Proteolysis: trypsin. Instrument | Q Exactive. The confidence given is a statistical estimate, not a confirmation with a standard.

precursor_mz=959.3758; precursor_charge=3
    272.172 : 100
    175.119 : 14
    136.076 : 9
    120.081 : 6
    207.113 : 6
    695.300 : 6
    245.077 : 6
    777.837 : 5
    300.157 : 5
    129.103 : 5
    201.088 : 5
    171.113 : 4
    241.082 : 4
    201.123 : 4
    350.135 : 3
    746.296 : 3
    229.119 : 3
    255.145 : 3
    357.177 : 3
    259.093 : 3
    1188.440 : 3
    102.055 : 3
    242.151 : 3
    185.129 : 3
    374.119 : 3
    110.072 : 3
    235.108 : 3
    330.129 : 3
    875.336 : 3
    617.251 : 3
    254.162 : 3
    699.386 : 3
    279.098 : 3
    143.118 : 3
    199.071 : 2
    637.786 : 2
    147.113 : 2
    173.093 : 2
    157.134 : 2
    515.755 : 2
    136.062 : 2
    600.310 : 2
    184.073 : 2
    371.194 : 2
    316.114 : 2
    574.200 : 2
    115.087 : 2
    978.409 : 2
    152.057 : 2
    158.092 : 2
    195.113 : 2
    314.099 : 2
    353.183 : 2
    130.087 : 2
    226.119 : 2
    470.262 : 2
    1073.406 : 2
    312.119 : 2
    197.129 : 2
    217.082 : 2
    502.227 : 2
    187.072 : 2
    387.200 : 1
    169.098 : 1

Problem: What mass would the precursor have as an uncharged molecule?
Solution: First m/z − 1.00728, then × 3: 2875.106 Da.

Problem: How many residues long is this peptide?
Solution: Residues: 25.

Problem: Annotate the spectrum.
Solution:
y1+: 175.119
y2+: 272.172
y3+: 387.200
y4+: 502.227
y5+: 617.251
y6+: 746.296
y7+: 875.336
b2+: 235.108
b3+: 350.135
b9+: 978.409
y1-NH3+: 158.092
y2-H2O+: 254.162
y2-NH3+: 255.145
y9-H3PO4+: 1073.406
y10-H3PO4+: 1188.440
a2+: 207.113
internal LG-CO: 143.118
internal AL-CO: 157.134
internal LG: 171.113
internal EA-CO: 173.093
internal AL: 185.129
internal AD: 187.072
internal EA: 201.088
internal DL-CO: 201.123
internal DE-CO: 217.082
internal DL: 229.119
internal EE-H2O: 241.082
internal ALG: 242.151
internal DE: 245.077
internal EE: 259.093
internal YD: 279.098
internal LAD: 300.157
internal EEA-H2O: 312.119
internal AED: 316.114
internal EEA: 330.129
internal GLAD: 357.177
internal EALG: 371.194
internal DEE: 374.119
immonium E: 102.055
immonium Y: 136.076

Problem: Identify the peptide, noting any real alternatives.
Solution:
1) AYDEEEALGLADLAEDS[Phospho]EEEDDDPR, very strong

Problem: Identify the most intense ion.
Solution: The peak at m/z 272.172 belongs to y2+, i.e. the last 2 residues (PR), charge 1+.